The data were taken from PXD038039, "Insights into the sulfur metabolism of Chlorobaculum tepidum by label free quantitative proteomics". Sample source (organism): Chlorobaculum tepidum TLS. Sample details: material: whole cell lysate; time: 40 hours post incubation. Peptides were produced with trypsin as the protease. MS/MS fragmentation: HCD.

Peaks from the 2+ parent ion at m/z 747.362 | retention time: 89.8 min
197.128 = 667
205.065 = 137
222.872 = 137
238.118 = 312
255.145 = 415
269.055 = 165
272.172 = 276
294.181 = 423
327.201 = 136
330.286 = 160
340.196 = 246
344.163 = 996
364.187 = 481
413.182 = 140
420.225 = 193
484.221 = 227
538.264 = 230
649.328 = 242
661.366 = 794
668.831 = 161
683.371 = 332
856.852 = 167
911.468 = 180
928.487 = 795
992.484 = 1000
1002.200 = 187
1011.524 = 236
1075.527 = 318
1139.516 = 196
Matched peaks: y9 at 992.484 | PVM(+15.99) internal at 344.163 | y9-64 at 928.487 | y6 at 661.366 | y2 at 294.181 | y10-64 at 1075.527 | b3-18 at 238.118 | b5-18 at 484.221 | y10 at 1139.516
Likeliest peptide: GTPVM(+15.99)PSM(+15.99)PGNVFK, fairly high, 90%
Modifications: oxidation on M5 and oxidation on M8 | Elemental formula: C65H104N16O20S2 | Monoisotopic mass: 1492.7054 Da | Protein match: Oxaloacetate decarboxylase, alpha subunit (oadA, Q8KE56) | Order taken from the database: G1-V4, P6-M8, P9-V12, F13-K14